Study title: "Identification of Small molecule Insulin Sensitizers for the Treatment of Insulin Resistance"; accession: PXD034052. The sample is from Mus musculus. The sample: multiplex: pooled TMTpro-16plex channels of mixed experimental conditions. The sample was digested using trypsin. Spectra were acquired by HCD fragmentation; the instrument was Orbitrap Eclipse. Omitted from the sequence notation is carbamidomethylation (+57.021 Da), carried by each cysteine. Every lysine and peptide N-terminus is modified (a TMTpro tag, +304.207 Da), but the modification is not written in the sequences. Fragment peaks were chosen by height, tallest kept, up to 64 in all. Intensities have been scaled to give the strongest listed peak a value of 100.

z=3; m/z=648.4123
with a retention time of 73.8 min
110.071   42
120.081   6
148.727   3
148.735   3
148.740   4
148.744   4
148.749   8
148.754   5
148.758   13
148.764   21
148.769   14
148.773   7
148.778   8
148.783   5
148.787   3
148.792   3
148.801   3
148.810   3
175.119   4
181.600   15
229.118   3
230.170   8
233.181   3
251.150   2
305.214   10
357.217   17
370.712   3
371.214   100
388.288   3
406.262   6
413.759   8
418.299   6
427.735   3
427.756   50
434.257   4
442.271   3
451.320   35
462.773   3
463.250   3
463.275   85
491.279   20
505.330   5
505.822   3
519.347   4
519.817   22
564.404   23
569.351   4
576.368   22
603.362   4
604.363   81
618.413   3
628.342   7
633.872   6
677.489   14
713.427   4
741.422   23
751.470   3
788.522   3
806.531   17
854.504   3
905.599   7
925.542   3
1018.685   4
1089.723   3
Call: EGIHLALVELLK (99%)
Calculated mass: 1942.2112 Da | Share of listed intensity explained: 73% | Bonds covered: 11 of 11 | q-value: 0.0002 | Protein match: Integrator complex subunit 4 (Ints4, Q8CIM8) | Protein's organism: Mus musculus | Neutral mass: 1942.215 Da
Ion assignments: 371.21 b4^2+ | 463.28 b6^2+ | 604.36 b3 | 427.76 b5^2+ | 110.07 H immonium | 451.32 y1 | 564.40 y2 | 741.42 b4 | 576.37 a3 | 519.82 b7^2+ | 491.28 b2 | 806.53 y4 | 677.49 y3 | 305.21 intact tag | 905.60 y5 | 633.87 b9^2+ | 406.26 a1 | 434.26 b1 | 1018.69 y6 | 713.43 a4 | 569.35 b8^2+ | 854.50 b5 | 229.12 internal VE | 788.52 y4-H2O | 925.54 b6 | 1089.72 y7 | 251.15 internal IH